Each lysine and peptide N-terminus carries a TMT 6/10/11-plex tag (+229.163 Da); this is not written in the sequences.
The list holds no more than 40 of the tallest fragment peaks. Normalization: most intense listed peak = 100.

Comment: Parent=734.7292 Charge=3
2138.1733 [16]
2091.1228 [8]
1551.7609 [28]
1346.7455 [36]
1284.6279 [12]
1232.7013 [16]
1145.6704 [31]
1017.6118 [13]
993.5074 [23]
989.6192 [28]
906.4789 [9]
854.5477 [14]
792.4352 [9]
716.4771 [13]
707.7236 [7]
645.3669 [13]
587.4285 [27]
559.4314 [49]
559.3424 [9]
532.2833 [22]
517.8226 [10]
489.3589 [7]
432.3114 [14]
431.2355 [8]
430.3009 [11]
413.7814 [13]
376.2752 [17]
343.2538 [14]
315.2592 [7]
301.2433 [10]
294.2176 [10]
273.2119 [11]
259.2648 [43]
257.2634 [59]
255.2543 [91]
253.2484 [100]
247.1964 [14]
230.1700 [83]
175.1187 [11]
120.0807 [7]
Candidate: KPM[Oxidation]SYQSNFITAQGR - 0.99
Mods: oxidation on M3 | Chemical formula: C91[13C]8H158N24[15N]2O28S | Monoisotopic mass: 2201.1669 Da | Mass error: -0.5 ppm | Species: Pisum sativum | Observed mass: 2201.166 Da | Order not fixed by the main ion series: P2-S4, Y5-Q6, A12-G14
Matched peaks: 175.1187 (y1), 431.2355 (y4), 532.2833 (y5), 645.3669 (y6), 792.4352 (y7), 906.4789 (y8), 993.5074 (y9), 1284.6279 (y11), 587.4285 (b1), 294.2176 (b1++), 1551.7609 (y14-CH4SO), 854.5477 (b4-CH4SO), 1017.6118 (b5-CH4SO), 1145.6704 (b6-CH4SO), 1232.7013 (b7-CH4SO), 1346.7455 (b8-CH4SO), 559.4314 (a1), 120.0807 (Imm-F), 230.1700 (intact tag)

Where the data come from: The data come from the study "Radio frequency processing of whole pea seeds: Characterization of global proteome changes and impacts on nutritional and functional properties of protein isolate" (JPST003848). Material from Lathyrus oleraceus subsp. oleraceus was analysed. Digested with trypsin. MS used: Q Exactive.